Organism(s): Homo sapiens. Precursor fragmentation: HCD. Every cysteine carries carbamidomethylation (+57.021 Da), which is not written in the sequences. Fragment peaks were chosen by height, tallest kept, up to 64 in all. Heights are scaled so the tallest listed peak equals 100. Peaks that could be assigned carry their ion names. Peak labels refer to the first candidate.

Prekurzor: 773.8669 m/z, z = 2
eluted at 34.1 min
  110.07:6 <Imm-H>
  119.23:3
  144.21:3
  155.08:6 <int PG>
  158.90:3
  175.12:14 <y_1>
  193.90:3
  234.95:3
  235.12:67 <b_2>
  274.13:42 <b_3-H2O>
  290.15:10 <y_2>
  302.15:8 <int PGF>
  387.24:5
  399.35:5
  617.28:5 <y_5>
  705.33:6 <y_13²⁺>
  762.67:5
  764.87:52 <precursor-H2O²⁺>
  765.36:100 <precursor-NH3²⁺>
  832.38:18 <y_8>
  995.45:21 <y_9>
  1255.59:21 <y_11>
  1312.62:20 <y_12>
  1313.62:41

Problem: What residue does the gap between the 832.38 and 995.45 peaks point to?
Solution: The two peaks differ by 163.07; this matches tyrosine (Y), residue mass 163.06.

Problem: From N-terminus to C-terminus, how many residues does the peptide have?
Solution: Residue count: 14.

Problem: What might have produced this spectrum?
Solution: HPGFLYGSATPEDR
Assignment confidence: 0.99

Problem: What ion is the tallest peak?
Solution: Ion precursor-NH3²⁺ is the peak at m/z 765.36: the whole peptide after loss of ammonia.

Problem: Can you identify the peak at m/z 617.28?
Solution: The m/z 617.28 peak is y_5, meaning the last 5 residues (TPEDR), charge 1+.

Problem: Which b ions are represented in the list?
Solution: b2.

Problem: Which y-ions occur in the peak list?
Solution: y1, y2, y5, y8, y9, y11, y12 and y13.